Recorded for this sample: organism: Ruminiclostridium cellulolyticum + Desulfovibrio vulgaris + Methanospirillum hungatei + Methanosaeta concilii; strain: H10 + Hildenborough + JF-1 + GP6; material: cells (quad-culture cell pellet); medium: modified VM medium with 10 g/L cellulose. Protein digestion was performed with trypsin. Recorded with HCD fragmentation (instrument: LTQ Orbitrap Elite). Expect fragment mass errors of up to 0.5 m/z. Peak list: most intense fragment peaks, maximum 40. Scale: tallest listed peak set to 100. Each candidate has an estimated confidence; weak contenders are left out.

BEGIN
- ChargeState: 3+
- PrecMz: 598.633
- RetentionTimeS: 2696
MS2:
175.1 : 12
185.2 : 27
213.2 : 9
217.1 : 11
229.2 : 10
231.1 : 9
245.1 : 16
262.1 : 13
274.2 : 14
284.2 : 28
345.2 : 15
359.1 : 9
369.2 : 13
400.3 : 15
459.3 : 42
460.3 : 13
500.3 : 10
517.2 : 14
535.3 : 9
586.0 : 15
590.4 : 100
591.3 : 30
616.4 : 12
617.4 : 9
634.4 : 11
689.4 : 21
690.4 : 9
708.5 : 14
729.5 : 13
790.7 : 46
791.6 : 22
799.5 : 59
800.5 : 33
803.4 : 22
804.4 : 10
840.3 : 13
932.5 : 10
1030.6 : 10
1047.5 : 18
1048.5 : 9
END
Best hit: FNSSVVIDENVMNAVR
Assignment confidence: 0.99
Modified residues: none
Explained intensity: 52%
Bonds covered: 12 of 15
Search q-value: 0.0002
From protein: Acetate kinase (ackA, B8I447)
Taxon: Ruminiclostridium cellulolyticum
Precursor neutral mass: 1792.877 Da
Order not shown by the fragments: F1-N2, S3-V5
Peak identities: 175.1 [y1], 274.2 [y2], 345.2 [y3], 459.3 [y4], 590.4 [y5], 689.4 [y6], 803.4 [y7], 932.5 [y8], 1047.5 [y9], 262.1 [b2], 535.3 [b5], 634.4 [b6], 245.1 [b2-NH3], 517.2 [b5-H2O], 616.4 [b6-H2O], 460.3 [y4 iso1], 591.3 [y5 iso1], 690.4 [y6 iso1], 804.4 [y7 iso1], 1048.5 [y9 iso1]